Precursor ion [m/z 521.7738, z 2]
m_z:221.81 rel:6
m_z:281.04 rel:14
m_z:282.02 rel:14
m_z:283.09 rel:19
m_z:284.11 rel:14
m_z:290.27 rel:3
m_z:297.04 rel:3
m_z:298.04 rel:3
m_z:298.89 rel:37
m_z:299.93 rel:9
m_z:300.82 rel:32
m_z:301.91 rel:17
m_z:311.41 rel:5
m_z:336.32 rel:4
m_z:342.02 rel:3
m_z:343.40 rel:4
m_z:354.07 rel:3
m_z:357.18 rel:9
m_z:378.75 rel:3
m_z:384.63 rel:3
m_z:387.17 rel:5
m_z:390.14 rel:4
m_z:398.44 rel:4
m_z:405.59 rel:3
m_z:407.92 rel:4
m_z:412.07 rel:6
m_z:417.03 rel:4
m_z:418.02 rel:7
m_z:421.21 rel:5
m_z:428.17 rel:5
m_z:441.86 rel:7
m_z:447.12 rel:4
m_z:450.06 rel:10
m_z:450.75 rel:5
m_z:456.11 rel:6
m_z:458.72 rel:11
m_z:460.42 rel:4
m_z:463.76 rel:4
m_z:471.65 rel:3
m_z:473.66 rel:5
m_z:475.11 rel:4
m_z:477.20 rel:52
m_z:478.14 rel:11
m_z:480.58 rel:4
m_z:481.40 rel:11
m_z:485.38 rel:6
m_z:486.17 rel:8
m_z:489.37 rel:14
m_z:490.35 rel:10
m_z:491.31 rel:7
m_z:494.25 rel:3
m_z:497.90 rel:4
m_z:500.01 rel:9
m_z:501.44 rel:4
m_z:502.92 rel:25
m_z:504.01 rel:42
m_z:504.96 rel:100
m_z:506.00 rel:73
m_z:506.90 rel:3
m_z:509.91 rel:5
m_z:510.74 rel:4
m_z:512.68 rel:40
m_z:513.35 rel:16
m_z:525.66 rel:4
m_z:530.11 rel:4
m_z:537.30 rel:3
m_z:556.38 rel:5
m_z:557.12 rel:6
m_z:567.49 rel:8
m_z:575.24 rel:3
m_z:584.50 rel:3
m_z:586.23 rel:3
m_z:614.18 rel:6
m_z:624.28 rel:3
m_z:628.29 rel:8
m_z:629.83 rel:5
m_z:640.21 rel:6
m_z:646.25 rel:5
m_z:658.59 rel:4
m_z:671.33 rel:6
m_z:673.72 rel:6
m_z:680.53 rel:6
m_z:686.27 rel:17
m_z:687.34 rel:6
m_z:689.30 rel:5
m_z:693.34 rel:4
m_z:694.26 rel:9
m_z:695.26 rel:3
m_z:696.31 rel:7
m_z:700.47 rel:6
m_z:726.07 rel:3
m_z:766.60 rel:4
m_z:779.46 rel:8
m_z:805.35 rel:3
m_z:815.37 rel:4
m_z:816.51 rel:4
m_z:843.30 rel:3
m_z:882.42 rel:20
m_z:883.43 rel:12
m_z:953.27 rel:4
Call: VPTTSAEPVAA
Confidence: 0.90
Also possible: none
Monoisotopic mass: 1041.5342 Da; Intensity explained: 11%; Bonds covered: 2 of 10; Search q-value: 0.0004; Protein match: AAA+ ATPase domain-containing protein (KP509_03G093200, A0A8T2V221); Position in protein: 687-697; Protein's organism: Ceratopteris richardii; Residues the ladder does not order: V1-E7, P8-V9
Ion assignments: y4 (357.18); b7 (686.27); b9 (882.42); y5 or b5 (486.17); parent-H2O++ (512.68); b7 13C (687.34); b9 13C (883.43)

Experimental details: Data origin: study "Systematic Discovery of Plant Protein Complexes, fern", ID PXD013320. Sample: Ceratopteris richardii. Recorded for this sample: run type: fraction series; material: frond extract; extract: native extract, size exclusion chromatography. The protease here was trypsin. Spectra were acquired on Orbitrap Fusion. Fragment masses are of low resolution, good to about 0.5 m/z.